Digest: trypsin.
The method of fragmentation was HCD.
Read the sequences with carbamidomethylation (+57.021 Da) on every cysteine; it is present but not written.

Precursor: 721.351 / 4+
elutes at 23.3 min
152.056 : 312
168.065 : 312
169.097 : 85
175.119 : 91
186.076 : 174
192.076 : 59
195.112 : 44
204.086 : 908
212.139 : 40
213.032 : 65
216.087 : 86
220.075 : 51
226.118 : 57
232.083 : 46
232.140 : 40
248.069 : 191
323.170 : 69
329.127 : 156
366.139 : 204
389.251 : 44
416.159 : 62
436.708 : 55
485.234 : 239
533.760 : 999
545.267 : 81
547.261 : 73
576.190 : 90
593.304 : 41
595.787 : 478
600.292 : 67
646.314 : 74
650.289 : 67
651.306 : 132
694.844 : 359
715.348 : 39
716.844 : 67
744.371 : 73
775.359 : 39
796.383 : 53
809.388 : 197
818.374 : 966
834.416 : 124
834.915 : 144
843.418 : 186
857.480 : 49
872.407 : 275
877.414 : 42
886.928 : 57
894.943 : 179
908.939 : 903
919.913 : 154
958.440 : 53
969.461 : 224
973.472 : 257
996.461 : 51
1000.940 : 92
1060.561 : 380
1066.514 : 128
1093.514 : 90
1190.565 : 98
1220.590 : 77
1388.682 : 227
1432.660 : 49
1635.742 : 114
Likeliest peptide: SPRPQQDPARPQEPTMPPPETPSEGR [0.90]
Modified residues: none; Elemental formula: C121H192N38O42S; Calculated mass: 2881.3777 Da; Intensity explained: 45%; Bonds covered: 11 of 25; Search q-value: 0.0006; Neutral mass: 2881.375 Da
Peak labels:
169.097 → internal PA
175.119 → y1
195.112 → internal PP
226.118 → internal PQ
232.140 → y2
436.708 → y8++
485.234 → y9++
533.760 → y10++
545.267 → y5
646.314 → y6
716.844 → precursor-H2O++++
744.371 → b13++
775.359 → y7
809.388 → b7
818.374 → y15-NH3++
834.416 → b15-H2O++
834.915 → b15-H2O++ isotope
843.418 → b15++
872.407 → y8
908.939 → b16++
969.461 → y9
1066.514 → y10